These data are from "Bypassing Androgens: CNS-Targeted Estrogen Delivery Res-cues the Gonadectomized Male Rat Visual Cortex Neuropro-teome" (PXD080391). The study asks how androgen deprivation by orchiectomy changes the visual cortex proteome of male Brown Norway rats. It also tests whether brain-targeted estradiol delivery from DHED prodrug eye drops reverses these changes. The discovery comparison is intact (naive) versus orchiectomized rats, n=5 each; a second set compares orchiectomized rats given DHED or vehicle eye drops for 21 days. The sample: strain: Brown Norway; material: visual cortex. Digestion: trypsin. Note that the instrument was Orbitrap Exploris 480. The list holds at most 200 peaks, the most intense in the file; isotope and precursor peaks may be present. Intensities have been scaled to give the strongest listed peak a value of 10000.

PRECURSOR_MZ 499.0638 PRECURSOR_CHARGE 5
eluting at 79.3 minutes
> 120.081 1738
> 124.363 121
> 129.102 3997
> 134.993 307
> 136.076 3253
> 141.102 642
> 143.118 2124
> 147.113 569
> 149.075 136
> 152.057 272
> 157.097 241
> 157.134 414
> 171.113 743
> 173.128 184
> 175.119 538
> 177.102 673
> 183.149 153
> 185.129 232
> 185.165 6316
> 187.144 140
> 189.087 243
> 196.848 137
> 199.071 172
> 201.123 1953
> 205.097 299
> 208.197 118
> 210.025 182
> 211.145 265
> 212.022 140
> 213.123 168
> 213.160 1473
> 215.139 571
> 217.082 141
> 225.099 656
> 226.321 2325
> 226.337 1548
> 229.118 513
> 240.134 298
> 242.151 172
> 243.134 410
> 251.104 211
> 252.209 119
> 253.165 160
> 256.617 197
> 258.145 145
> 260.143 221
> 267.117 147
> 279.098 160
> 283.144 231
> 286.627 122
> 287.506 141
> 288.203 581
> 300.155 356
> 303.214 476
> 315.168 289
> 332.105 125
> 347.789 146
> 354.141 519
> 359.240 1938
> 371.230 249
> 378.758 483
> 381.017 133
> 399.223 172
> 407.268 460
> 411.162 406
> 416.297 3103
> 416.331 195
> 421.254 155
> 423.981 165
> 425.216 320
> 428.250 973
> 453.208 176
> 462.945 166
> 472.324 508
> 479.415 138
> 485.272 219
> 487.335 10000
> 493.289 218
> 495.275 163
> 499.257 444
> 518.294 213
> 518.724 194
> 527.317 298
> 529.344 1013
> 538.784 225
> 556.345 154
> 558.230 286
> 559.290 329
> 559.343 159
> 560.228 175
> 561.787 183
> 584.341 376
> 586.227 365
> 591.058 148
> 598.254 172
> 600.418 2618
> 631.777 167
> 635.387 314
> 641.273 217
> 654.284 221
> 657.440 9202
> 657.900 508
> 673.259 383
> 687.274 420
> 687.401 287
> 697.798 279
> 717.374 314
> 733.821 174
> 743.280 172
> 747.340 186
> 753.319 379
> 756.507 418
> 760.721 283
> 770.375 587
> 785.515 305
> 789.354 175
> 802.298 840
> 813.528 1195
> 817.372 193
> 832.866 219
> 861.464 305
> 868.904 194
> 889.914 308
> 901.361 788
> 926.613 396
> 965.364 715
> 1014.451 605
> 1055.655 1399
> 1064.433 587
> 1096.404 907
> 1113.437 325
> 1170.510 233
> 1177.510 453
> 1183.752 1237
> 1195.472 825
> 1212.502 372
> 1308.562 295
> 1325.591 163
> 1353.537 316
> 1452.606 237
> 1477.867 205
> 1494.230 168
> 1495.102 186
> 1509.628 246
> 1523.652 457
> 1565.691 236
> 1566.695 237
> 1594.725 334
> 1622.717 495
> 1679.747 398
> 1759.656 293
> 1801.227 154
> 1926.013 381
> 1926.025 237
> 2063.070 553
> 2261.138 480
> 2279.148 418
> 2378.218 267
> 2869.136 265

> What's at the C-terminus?
It is lysine (K).

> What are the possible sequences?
{"LVESHGFEDYMKELGVGLALRK": "almost certain, 99%"}

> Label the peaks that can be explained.
487.34 = y(4) | 657.44 = y(6) | 185.17 = a(2) | 129.10 = y(1)-H2O | 136.08 = Imm-Y | 416.30 = y(3) | 600.42 = y(5) | 143.12 = LG-CO internal | 201.12 = VE-CO internal | 120.08 = Imm-F | 213.16 = b(2) | 1055.66 = y(10) | 1183.75 = y(11) | 813.53 = y(8) | 428.25 = KELG internal | 171.11 = LG internal | 177.10 = GF-CO internal | 225.10 = SH internal | 1014.45 = b(9) | 770.38 = b(7) | 215.14 = EL-CO internal | 147.11 = y(1) | 2063.07 = y(18) | 354.14 = ESH internal | 229.12 = VE internal | 657.90 = y(12)++ | 378.76 = y(7)++ | 2261.14 = y(20)-H2O | 303.21 = y(2) | 407.27 = y(8)++ | 1177.51 = b(10) | 756.51 = y(7) | 2279.15 = y(20) | 157.13 = LA-CO internal | 243.13 = EL internal | 411.16 = ESHG internal | 926.61 = y(9) | 1926.01 = y(17) | 300.16 = ELG internal | 717.37 = y(19)+++ | 861.46 = y(15)++ | 205.10 = GF internal | 240.13 = KE-H2O internal | 1308.56 = b(11) | 2378.22 = y(21) | 371.23 = KEL internal | 189.09 = ES-CO internal | 157.10 = GV internal | 1566.70 = b(13) iso1 | 1565.69 = b(13) | 185.13 = LA internal | 260.14 = MK internal | 493.29 = y(13)+++ | 251.10 = DY-CO internal | 1477.87 = y(13) | 453.21 = VESH internal | 399.22 = ELGV internal | 199.07 = ES-H2O internal | 242.15 = GLA internal | 279.10 = DY internal | 258.15 = KE internal | 217.08 = ES internal

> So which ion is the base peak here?
What appears at m/z 487.335 is y(4), namely the last 4 residues (ALRK), charge 1+.